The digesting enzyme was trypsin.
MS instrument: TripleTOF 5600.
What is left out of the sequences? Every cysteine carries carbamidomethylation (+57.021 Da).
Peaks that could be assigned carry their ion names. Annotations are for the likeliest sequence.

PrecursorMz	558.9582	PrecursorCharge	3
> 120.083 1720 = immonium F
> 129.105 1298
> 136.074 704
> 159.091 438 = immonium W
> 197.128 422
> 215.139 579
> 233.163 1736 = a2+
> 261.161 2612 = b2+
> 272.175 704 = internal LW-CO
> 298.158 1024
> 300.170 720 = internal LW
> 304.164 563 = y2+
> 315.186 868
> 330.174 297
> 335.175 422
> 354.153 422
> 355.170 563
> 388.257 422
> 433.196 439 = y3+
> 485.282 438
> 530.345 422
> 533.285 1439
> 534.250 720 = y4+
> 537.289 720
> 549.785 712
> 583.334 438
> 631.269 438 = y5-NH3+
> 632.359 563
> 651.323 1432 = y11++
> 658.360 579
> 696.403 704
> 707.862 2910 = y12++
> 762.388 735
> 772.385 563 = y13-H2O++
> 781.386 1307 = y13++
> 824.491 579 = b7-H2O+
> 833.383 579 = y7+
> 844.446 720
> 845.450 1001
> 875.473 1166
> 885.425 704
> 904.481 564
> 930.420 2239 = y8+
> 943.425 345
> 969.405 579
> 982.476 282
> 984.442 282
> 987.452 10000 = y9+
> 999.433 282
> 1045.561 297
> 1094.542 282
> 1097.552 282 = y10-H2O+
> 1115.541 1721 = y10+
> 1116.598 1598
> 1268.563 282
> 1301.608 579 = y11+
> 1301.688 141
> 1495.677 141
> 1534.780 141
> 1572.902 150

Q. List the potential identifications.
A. IFLWKGPNANTEER - very strong

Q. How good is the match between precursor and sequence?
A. Theory gives m/z 558.9581; the error is then +0.1 ppm.